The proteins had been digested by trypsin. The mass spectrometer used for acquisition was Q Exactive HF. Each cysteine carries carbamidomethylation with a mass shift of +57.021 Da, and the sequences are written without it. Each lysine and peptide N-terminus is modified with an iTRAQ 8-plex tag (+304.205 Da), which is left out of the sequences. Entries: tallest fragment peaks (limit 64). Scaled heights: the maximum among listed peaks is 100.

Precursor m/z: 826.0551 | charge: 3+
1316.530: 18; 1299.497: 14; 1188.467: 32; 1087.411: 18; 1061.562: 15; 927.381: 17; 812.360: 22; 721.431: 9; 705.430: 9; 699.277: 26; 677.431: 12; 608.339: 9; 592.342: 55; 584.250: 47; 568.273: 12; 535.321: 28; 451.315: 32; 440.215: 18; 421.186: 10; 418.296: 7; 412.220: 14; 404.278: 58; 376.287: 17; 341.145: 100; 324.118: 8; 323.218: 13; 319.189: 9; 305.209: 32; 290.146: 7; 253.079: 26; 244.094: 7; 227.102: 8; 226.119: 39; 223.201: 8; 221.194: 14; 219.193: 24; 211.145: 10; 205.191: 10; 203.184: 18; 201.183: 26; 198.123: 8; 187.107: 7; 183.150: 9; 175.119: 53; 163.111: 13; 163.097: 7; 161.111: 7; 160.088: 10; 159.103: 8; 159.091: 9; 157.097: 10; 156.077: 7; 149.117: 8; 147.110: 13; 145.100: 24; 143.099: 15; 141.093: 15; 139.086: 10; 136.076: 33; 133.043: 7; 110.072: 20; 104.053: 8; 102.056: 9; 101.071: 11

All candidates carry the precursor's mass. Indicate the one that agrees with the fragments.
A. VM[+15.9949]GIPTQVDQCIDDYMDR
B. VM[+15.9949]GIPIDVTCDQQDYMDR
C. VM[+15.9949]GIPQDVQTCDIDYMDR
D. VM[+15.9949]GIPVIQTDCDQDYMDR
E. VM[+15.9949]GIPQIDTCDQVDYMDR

VM[+15.9949]GIPQDVQTCDIDYMDR, labeled C. Count of matched b and y ions: 10 for A, 8 for B, 14 for C, 8 for D and 8 for E.

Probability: 0.85
Other contenders: VMGIP[+15.9949]QDVQTCDIDYMDR 0.15
Peak labels under the best match: 341.145 [int(PQD)] | 404.278 [b1] | 175.119 [y1] | 584.250 [y4] | 136.076 [imm(Y)] | 1188.467 [y9] | 699.277 [y5] | 812.360 [y6] | 440.215 [int(PQDV)] | 1087.411 [y8] | 1316.530 [y10] | 927.381 [y7] | 376.287 [a1] | 1061.562 [b7] | 1299.497 [y10-NH3] | 568.273 [int(PQDVQ)] | 101.071 [imm(Q)] | 421.186 [y3] | 608.339 [b3] | 721.431 [b4] | 104.053 [imm(M)] | 290.146 [y2] | 133.043 [imm(C(cam))]